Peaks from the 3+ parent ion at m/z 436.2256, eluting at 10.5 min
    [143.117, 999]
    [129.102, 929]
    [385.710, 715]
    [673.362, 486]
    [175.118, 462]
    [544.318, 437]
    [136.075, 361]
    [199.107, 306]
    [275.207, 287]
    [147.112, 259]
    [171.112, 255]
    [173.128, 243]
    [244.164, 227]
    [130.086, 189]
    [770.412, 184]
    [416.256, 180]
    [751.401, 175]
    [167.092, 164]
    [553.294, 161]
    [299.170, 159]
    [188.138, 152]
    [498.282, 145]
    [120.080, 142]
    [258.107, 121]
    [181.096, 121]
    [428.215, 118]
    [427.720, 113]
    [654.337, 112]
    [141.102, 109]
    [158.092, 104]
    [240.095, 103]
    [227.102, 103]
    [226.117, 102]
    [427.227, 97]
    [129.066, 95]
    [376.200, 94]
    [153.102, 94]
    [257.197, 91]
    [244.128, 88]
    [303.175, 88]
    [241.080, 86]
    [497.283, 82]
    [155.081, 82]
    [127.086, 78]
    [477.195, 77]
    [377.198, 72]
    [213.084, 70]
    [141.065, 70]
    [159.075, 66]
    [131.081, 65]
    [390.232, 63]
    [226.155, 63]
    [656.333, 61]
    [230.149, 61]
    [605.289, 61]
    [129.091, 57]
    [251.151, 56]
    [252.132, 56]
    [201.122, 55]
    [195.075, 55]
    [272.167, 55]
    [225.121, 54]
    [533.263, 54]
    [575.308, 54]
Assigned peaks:
147.112: y1
275.207: y2
390.232: y3
553.294: y4
654.337: y5
751.401: y6
376.200: y6^2
171.112: b1
299.170: b2
428.215: b3
129.102: y1-18
130.086: y1-17
257.197: y2-18
143.117: a1
477.195: internal PTYD
605.289: internal PTYDK
136.075: imm. Y
What it could be:
- (cam)-LQEQPTYDKK | moderate, 80%
- LQE(cam)QPTYDKK | very weak, 5%
Localization is not certain.
Observed mass: 1305.655 Da

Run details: Sample: Arabidopsis thaliana. Recorded for this sample: material: anthers; time: flower stage 12-15; extract: immunoprecipitate. The protease used was trypsin. Mass spectrometer LTQ, fragmentation HCD.